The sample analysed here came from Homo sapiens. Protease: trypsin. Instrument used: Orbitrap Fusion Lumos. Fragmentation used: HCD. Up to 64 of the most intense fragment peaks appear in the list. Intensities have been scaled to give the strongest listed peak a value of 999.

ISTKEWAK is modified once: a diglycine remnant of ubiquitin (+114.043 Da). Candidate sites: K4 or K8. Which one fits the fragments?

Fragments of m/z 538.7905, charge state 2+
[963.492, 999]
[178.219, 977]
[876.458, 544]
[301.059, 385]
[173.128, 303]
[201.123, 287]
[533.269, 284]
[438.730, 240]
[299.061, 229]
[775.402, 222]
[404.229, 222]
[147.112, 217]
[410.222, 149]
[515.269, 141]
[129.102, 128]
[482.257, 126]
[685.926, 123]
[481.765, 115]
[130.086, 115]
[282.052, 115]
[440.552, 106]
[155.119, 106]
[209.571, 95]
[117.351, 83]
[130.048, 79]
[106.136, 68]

On the basis of y1+ at 147.112, y3+ at 404.229 and y4+ at 533.269, the site that fits is K4, not K8. The modified site is K4, giving ISTK(gg)EWAK.

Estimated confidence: confident
Peak annotations: 129.102 y1-H2O+ | 130.086 y1-NH3+ | 147.112 y1+ | 173.128 a2+ | 201.123 b2+ | 404.229 y3+ | 438.730 y6++ | 482.257 y7++ | 515.269 y4-H2O+ | 533.269 y4+ | 775.402 y5+ | 876.458 y6+ | 963.492 y7+